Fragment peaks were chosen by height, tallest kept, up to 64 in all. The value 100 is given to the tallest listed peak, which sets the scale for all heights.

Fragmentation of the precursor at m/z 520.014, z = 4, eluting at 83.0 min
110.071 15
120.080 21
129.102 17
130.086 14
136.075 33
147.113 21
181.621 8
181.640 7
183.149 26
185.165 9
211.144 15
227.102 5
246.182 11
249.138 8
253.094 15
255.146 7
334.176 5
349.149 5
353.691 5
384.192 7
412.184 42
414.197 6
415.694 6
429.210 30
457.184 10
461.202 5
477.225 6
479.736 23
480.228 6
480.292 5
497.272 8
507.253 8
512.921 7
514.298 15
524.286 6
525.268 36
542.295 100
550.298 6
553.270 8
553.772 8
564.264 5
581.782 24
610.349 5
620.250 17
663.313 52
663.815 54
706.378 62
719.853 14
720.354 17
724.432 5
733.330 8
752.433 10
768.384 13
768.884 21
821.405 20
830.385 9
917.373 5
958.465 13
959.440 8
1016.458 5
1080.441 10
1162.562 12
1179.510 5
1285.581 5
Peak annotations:
147.11 → y1 +K
246.18 → y2 +V
706.38 → y6
353.69 → y6^2
821.41 → y7 +D
958.47 → y8 +H
479.74 → y8^2
553.27 → y9^2 +F
1162.56 → y10 +G
581.78 → y10^2
663.31 → y11^2 +Y
719.85 → y12^2 +L
768.38 → y13^2 +P
429.21 → b4
542.30 → b5 +L
752.43 → b7 +PL
129.10 → y1-H2O
130.09 → y1-NH3
412.18 → b4-NH3
524.29 → b5-H2O
525.27 → b5-NH3
514.30 → a5
724.43 → a7
183.15 → LP-CO internal
211.14 → LP internal
227.10 → PE internal
253.09 → HD internal
334.18 → LYG internal
414.20 → EGNL internal
457.18 → GFHD internal
461.20 → PESF internal
110.07 → imm(H)
120.08 → imm(F)
136.08 → imm(Y)
553.77 → y9^2 13C
663.82 → y11^2 13C
720.35 → y12^2 13C
768.88 → y13^2 13C
Proposed sequence: KEGNLPLYGFHDPESFVK
Probability correct: 99%
Mods: none; Formula: C97H141N23O28; Calculated mass: 2076.0316 Da; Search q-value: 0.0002; From protein: 6-phosphogluconate dehydrogenase, decarboxylating 2 (PGD2, Q9FWA3); Species: Arabidopsis thaliana; Neutral mass: 2076.027 Da

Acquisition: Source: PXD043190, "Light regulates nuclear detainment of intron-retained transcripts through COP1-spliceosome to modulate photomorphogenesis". Sample origin: Arabidopsis thaliana. Sample conditions: genotype: DCS3 overexpression (HA tag); treatment: immunoprecipitation bait DCS3 (HA tag). Enzymatic digestion was performed using trypsin. Instrument: Orbitrap Fusion; fragmentation: HCD.